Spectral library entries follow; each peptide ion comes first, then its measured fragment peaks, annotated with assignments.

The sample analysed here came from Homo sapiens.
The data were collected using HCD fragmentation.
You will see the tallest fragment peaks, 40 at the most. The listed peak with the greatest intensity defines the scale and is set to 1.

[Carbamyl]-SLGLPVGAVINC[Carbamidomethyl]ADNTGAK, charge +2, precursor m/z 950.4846
169.13:0.135 "int PV-CO",
197.13:0.089 "int PV",
201.12:0.045 "y2-NH3",
226.12:0.241 "b2-H2O",
244.13:0.170 "b2",
254.15:0.084 "int PVG",
258.14:0.112 "y3-NH3",
275.17:0.051 "y3",
291.17:0.082,
301.15:1.000 "b3",
325.19:0.256 "int PVGA",
376.22:0.057 "y4",
396.26:0.078,
404.25:0.053,
414.23:0.076 "b4",
424.26:0.194 "int PVGAV",
490.26:0.131 "y5",
537.34:0.069 "int PVGAVI",
577.30:0.084,
605.29:0.049 "y6",
605.33:0.100,
606.33:0.161,
676.32:0.063 "y7",
677.40:0.068,
720.35:0.101,
721.35:0.285,
743.87:0.059 "y15++",
836.37:0.091,
850.40:0.058,
906.47:0.109,
931.46:0.119,
932.45:0.125,
933.37:0.059 "y9-NH3",
1063.48:0.223 "y10",
1162.55:0.101 "y11",
1233.59:0.055 "y12",
1290.61:0.239 "y13",
1389.67:0.055 "y14",
1468.72:0.050 "y15-H2O",
1486.73:0.385 "y15"
Estimated confidence: 0.99

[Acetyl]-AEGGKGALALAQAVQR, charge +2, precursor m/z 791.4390
175.12:0.280 "y1",
233.16:0.118,
285.16:0.182,
303.18:0.175 "y2",
328.15:0.148,
345.22:0.121,
396.19:0.113,
413.21:0.137,
473.29:0.209 "y4",
485.24:0.134 "b5",
524.25:0.125 "b6-H2O",
533.76:0.115,
539.33:0.396,
555.36:0.161,
586.37:0.139,
595.28:0.131 "b7-H2O",
601.34:0.245 "y5",
613.29:0.150 "b7",
642.39:0.273,
672.37:0.621 "y6",
702.39:0.186,
755.47:0.115,
758.39:0.188,
758.88:0.155,
781.88:0.130,
782.40:0.142,
785.46:0.685 "y7",
797.42:0.120 "b9",
842.51:0.159,
856.50:1.000 "y8",
873.49:0.308,
904.45:0.204,
969.58:0.623 "y9",
1040.62:0.288 "y10",
1058.52:0.146,
1066.50:0.129,
1089.57:0.153,
1097.64:0.999 "y11",
1146.64:0.149,
1157.58:0.126
Estimated confidence: 0.99

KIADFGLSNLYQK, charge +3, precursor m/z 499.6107
120.08:0.470 "imm. F",
129.10:0.420 "y1-H2O",
130.09:0.087 "y1-NH3",
136.08:0.353 "imm. Y",
147.11:0.309 "y1",
201.13:0.805 "int LS",
202.08:0.302 "int SN",
229.12:0.077,
240.14:0.074,
258.15:0.281 "y2-NH3",
273.03:0.241,
275.17:0.247 "y2",
315.17:0.220 "int LSN",
356.85:0.074,
380.15:0.078,
391.16:0.161 "int ADFG",
403.20:0.097,
428.25:0.450 "b4",
432.89:0.225,
433.22:0.083,
438.24:0.695 "y3",
455.97:0.089,
477.25:0.095,
494.24:0.159,
497.00:0.335,
504.25:0.087,
551.32:0.345 "y4",
570.28:0.074,
575.32:0.193 "b5",
604.35:0.241 "a6",
614.34:0.091 "b6-H2O",
632.34:0.984 "b6",
649.33:0.089,
665.37:0.409 "y5",
735.38:0.167 "y6-NH3",
745.44:0.341,
752.40:1.000 "y6",
770.38:0.425,
865.49:0.074 "y7",
946.50:0.222 "b9"
Estimated confidence: 0.99

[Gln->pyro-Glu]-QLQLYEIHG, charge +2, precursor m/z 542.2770
110.07:0.080 "imm. H",
122.08:0.015,
129.07:0.014,
136.08:0.020 "imm. Y",
175.12:0.019,
195.09:0.017 "y2-H2O",
197.13:0.196 "a2",
199.18:0.046,
200.14:0.014,
213.10:0.301 "y2",
225.12:0.177 "b2",
228.13:0.016,
242.15:0.049 "int LQ",
245.13:0.053,
251.15:0.044 "int IH",
255.24:0.020,
291.15:0.014,
293.11:0.015 "int YE",
294.95:0.019,
297.13:0.059,
325.19:0.021 "a3",
326.18:0.160 "y3",
353.18:1.000 "b3",
380.19:0.058 "int EIH",
406.20:0.020 "int LYE",
421.25:0.020,
437.22:0.148 "y4-H2O",
438.27:0.051 "a4",
449.24:0.017 "b4-NH3",
455.23:0.271 "y4",
466.27:0.186 "b4",
618.29:0.443 "y5",
628.34:0.013,
629.34:0.016 "b5",
656.34:0.021,
690.37:0.017,
731.37:0.201 "y6",
842.40:0.017 "y7-NH3",
854.42:0.031,
856.40:0.015
Estimated confidence: 0.99

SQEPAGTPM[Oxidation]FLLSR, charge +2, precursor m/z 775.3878
120.08:0.052 "imm. F",
141.10:0.086 "int PA-CO",
159.09:0.108,
169.10:0.116 "int PA",
173.13:0.074 "int LS-CO",
175.12:0.080 "y1",
181.06:0.143,
199.07:0.158 "b2-NH3",
201.12:0.073 "int LS",
216.10:1.000 "b2",
226.12:0.049 "int PAG",
241.08:0.065,
252.13:0.046,
258.11:0.057 "int QE",
262.15:0.136 "y2",
309.15:0.066,
327.17:0.181 "int PAGT",
328.11:0.138 "b3-NH3",
345.14:0.320 "b3",
375.23:0.095 "y3",
420.19:0.052,
440.24:0.093 "y7++",
488.32:0.045 "y4",
510.27:0.062 "y9-H2O++",
571.32:0.102 "y11-CH4SO++",
594.31:0.114 "y11-H2O++",
603.32:0.407 "y11++",
815.48:0.278 "y7-CH4SO",
879.47:0.547 "y7",
973.55:0.129 "y9-CH4SO",
976.53:0.078,
980.52:0.070 "y8",
1037.54:0.197 "y9",
1044.58:0.058 "y10-CH4SO",
1075.60:0.069,
1108.58:0.081 "y10",
1141.64:0.456 "y11-CH4SO",
1205.63:0.642 "y11",
1270.69:0.068,
1334.67:0.107 "y12"
Estimated confidence: 0.99